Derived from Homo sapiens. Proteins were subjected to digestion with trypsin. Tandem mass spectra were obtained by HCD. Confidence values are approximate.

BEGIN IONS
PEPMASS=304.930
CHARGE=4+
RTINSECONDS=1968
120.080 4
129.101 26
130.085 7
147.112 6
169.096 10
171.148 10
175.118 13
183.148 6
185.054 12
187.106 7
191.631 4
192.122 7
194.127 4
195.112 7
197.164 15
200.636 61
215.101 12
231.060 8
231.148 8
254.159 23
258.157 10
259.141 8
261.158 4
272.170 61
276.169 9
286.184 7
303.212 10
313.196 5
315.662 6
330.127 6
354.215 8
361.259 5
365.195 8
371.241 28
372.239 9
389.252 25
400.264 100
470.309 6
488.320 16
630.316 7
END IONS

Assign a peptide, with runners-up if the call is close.
KFLVVDDPRK
ID confidence: 99%

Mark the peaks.
  147.112 y1 +K
  303.212 y2 +R
  400.264 y3 +P
  200.636 y3++
  630.316 y5 +DD
  315.662 y5++
  365.195 y6++ +V
  276.169 b2 +KF
  389.252 b3 +L
  488.320 b4 +V
  129.101 y1-H2O
  130.085 y1-NH3
  286.184 y2-NH3
  192.122 y3-NH3++
  258.157 b2-H2O
  259.141 b2-NH3
  371.241 b3-H2O
  470.309 b4-H2O
  361.259 a3
  187.106 internal-VD-CO
  215.101 internal-VD
  231.060 internal-DD
  254.159 internal-PR
  261.158 internal-FL
  330.127 internal-VDD
  120.080 imm. F